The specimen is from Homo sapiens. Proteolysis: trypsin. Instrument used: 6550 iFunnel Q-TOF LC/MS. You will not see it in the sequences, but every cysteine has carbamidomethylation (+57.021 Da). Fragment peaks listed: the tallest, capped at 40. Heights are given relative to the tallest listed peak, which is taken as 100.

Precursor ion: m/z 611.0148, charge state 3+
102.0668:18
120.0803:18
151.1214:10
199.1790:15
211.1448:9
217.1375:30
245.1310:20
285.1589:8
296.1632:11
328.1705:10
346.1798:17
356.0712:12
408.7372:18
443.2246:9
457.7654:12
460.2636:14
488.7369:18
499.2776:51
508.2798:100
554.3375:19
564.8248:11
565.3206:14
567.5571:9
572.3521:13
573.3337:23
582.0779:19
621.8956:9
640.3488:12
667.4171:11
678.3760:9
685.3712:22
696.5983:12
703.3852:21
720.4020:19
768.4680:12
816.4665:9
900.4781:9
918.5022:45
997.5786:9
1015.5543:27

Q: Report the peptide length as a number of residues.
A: Number of residues: 16.

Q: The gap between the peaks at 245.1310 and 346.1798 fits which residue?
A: Spacing 101.0488 -> threonine (T), residue mass 101.0477.

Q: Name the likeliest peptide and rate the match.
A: MLTLLMLPPTFGDLLR, probability 99%

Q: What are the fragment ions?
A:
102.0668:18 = unassigned
120.0803:18 = Imm-F
151.1214:10 = unassigned
199.1790:15 = unassigned
211.1448:9 = int. LP
217.1375:30 = a2
245.1310:20 = b2
285.1589:8 = unassigned
296.1632:11 = unassigned
328.1705:10 = b3-H2O
346.1798:17 = b3
356.0712:12 = unassigned
408.7372:18 = unassigned
443.2246:9 = int. PPTF
457.7654:12 = unassigned
460.2636:14 = unassigned
488.7369:18 = unassigned
499.2776:51 = unassigned
508.2798:100 = y9^2+
554.3375:19 = b5-H2O
564.8248:11 = y10^2+
565.3206:14 = unassigned
567.5571:9 = unassigned
572.3521:13 = b5
573.3337:23 = y5
582.0779:19 = unassigned
621.8956:9 = unassigned
640.3488:12 = unassigned
667.4171:11 = unassigned
678.3760:9 = y12-NH3^2+
685.3712:22 = b6-H2O
696.5983:12 = unassigned
703.3852:21 = b6
720.4020:19 = y6
768.4680:12 = unassigned
816.4665:9 = b7
900.4781:9 = unassigned
918.5022:45 = y8
997.5786:9 = unassigned
1015.5543:27 = y9

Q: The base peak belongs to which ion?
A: What appears at m/z 508.2798 is y9^2+, namely the last 9 residues (PPTFGDLLR), charge 2+.

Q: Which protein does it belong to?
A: Cocaine esterase (CES2, O00748), residues 375 to 390.

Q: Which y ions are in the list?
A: y5, y6, y8, y9 and y10.